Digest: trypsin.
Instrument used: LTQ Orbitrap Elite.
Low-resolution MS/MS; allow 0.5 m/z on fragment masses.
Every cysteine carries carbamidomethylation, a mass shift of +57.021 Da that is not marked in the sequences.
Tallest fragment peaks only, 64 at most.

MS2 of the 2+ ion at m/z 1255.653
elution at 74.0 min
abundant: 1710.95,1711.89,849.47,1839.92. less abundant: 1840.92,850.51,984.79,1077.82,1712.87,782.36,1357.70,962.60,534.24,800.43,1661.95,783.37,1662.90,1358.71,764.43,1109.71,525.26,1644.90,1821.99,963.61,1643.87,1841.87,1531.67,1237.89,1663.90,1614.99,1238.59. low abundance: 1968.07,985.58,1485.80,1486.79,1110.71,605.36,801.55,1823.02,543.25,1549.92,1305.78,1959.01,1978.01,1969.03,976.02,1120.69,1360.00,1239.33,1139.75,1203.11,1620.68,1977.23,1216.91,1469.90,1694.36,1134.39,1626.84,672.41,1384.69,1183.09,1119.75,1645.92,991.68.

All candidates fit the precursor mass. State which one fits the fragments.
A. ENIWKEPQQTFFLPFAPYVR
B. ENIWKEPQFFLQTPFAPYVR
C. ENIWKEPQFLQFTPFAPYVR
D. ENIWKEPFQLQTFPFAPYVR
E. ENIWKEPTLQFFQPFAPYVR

A, ENIWKEPQQTFFLPFAPYVR. The counts of b and y ions that match are 17 for A, 14 for B, 14 for C, 13 for D and 14 for E.

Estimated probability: 90%
Assignments: 525.26 (b4-H2O), 534.24 (y4), 543.25 (b4), 605.36 (y5), 782.36 (b6-H2O), 800.43 (b6), 801.55 (b6 13C), 849.47 (y7), 850.51 (y7 13C), 962.60 (y8), 963.61 (y8 13C), 984.79 (y16^2+), 1077.82 (y17^2+), 1109.71 (y9), 1110.71 (y9 13C), 1134.39 (y18^2+), 1357.70 (y11), 1358.71 (y11 13C), 1384.69 (b11-NH3), 1485.80 (y12), 1486.79 (y12 13C), 1531.67 (b12-NH3), 1643.87 (b13-H2O), 1661.95 (b13), 1662.90 (b13 13C), 1710.95 (y14), 1711.89 (y14 13C), 1821.99 (y15-H2O), 1839.92 (y15), 1840.92 (y15 13C), 1959.01 (b16-H2O), 1968.07 (y16), 1969.03 (y16 13C)